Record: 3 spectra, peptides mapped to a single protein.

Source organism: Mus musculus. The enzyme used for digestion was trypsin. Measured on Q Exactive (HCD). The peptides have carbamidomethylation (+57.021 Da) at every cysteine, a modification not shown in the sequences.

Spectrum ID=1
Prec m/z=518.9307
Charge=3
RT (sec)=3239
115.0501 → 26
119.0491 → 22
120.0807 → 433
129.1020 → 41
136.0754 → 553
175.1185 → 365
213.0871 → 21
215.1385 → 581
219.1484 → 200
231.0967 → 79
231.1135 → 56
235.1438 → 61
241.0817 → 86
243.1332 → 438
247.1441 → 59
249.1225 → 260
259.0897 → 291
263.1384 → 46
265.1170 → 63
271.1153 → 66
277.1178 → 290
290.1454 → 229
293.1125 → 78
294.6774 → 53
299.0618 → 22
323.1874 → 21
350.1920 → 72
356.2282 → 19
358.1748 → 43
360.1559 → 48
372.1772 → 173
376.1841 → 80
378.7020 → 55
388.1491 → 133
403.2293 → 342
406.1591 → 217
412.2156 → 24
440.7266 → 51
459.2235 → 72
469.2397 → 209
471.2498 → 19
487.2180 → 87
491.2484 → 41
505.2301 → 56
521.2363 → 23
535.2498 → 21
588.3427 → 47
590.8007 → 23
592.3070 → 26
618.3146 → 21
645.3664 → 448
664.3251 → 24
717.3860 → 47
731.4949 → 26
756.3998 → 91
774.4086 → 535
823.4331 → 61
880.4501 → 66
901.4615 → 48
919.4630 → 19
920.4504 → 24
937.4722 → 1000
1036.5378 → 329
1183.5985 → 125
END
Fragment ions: 175.1185 [y1 +R], 290.1454 [y2 +D], 403.2293 [y3 +L], 645.3664 [y4 +K(gg)], 323.1874 [y4^2+], 774.4086 [y5 +E], 937.4722 [y6 +Y], 469.2397 [y6^2+], 1036.5378 [y7 +V], 1183.5985 [y8 +F], 592.3070 [y8^2+], 243.1332 [b2 +IE], 372.1772 [b3 +E], 618.3146 [b5 +FV], 756.3998 [y5-H2O], 378.7020 [y5-H2O^2+], 919.4630 [y6-H2O], 920.4504 [y6-NH3], 215.1385 [a2], 219.1484 [int FV-CO], 231.0967 [int EE-CO], 235.1438 [int VY-CO], 241.0817 [int EE-H2O], 247.1441 [int FV], 249.1225 [int EF-CO], 259.0897 [int EE], 263.1384 [int VY], 265.1170 [int YE-CO], 277.1178 [int EF], 293.1125 [int YE], 356.2282 [int K(gg)L], 358.1748 [int EFV-H2O], 376.1841 [int EFV], 388.1491 [int EEF-H2O], 406.1591 [int EEF], 505.2301 [int EEFV], 535.2498 [int YEK(gg)], 120.0807 [imm(F)], 136.0754 [imm(Y)]
Likeliest peptide: IEEFVYEK(gg)LDR 99%

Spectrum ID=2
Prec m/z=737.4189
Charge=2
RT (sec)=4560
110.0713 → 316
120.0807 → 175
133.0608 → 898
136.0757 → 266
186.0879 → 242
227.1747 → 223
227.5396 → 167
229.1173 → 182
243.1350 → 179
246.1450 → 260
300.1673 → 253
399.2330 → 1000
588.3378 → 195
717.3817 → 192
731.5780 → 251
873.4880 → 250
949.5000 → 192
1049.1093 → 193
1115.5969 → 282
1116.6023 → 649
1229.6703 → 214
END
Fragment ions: 133.0608 [y1 +N], 246.1450 [y2 +L], 300.1673 [b2 +GK(gg)], 399.2330 [b3 +V], 873.4880 [b7], 1115.5969 [b9 +LE], 229.1173 [y2-NH3], 227.1747 [int LL], 243.1350 [int LE], 588.3378 [int PITYL], 717.3817 [int PITYLE], 136.0757 [imm(Y)]
Likeliest peptide: GK(gg)VPITYLELLN 99%

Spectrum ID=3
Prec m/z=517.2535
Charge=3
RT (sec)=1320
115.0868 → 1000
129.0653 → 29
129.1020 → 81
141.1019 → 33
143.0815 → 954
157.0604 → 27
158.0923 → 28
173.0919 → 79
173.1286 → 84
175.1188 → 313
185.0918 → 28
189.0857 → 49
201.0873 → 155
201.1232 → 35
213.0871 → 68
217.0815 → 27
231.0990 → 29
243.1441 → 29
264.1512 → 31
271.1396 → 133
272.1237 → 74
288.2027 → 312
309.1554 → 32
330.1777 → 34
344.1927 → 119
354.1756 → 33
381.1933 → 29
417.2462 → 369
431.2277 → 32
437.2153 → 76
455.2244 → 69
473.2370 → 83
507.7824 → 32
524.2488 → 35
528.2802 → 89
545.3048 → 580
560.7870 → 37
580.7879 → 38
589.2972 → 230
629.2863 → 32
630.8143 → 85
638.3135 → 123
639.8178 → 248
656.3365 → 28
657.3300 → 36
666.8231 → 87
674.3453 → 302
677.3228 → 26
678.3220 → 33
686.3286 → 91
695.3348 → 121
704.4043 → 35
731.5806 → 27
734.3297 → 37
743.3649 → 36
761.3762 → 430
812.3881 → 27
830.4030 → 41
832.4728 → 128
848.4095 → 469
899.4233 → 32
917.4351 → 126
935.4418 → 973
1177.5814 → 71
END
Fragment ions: 175.1188 [y1 +R], 288.2027 [y2 +L], 417.2462 [y3 +E], 545.3048 [y4 +Q], 674.3453 [y5 +E], 761.3762 [y6 +S], 381.1933 [y6^2+], 848.4095 [y7 +S], 935.4418 [y8 +S], 1177.5814 [y9 +K(gg)], 589.2972 [y9^2+], 639.8178 [y10^2+ +T], 143.0815 [b2 +AA], 272.1237 [b3 +E], 158.0923 [y1-NH3], 528.2802 [y4-NH3], 264.1512 [y4-H2O^2+], 656.3365 [y5-H2O], 743.3649 [y6-H2O], 830.4030 [y7-H2O], 917.4351 [y8-H2O], 630.8143 [y10-H2O^2+], 695.3348 [y11-H2O^2+], 115.0868 [a2], 173.0919 [int AE-CO], 189.0857 [int SE-CO], 201.0873 [int AE], 213.0871 [int ET-H2O], 217.0815 [int SE], 231.0990 [int ET], 330.1777 [int K(gg)S], 344.1927 [int TK(gg)], 431.2277 [int TK(gg)S], 455.2244 [int ETK(gg)-H2O], 473.2370 [int ETK(gg)]
Likeliest peptide: AAETK(gg)SSSEQELR 99%

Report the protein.
Endophilin-B1 (Sh3glb1, Q9JK48).

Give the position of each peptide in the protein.
IEEFVYEKLDR (75-85), AAETKSSSEQELR (184-196), GKVPITYLELLN (354-365).

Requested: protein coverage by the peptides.
The coverage comes to 36 of 365 residues, or 10%.